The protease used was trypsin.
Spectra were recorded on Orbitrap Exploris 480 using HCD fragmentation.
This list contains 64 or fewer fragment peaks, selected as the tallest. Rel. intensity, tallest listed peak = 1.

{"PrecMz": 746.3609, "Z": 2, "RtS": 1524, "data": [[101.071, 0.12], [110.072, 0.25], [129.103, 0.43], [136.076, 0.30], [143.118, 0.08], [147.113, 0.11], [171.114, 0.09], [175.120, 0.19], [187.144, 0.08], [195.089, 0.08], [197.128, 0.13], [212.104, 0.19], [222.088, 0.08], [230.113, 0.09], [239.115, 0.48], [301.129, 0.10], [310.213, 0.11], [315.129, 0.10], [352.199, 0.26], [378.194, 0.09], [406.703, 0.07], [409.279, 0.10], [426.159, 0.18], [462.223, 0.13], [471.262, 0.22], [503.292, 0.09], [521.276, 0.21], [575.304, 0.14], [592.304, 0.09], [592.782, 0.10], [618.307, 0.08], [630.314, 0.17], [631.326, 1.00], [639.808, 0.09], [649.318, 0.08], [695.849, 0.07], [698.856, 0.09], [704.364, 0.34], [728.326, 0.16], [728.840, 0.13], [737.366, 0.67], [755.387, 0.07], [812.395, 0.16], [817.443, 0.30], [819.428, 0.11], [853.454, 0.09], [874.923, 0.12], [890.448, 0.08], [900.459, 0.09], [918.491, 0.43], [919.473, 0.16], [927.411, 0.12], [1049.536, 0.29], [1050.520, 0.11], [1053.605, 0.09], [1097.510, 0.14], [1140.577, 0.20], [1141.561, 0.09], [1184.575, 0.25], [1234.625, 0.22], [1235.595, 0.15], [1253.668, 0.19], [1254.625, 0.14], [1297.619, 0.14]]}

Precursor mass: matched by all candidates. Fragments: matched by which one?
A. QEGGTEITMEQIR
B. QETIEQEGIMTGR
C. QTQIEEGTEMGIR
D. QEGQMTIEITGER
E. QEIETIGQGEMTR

(D)
The number of matched b and y ions is 3 for A, 2 for B, 3 for C, 9 for D and 2 for E.

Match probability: 0.99
Annotation:
p-H2O++: 737.366
y8: 918.491
y6: 704.364
y7: 817.443
y9: 1049.536
y11: 1234.625
y1: 175.120
b4-NH3: 426.159
y5: 575.304
y4: 462.223
a1: 101.071
b3: 315.129
a2: 230.113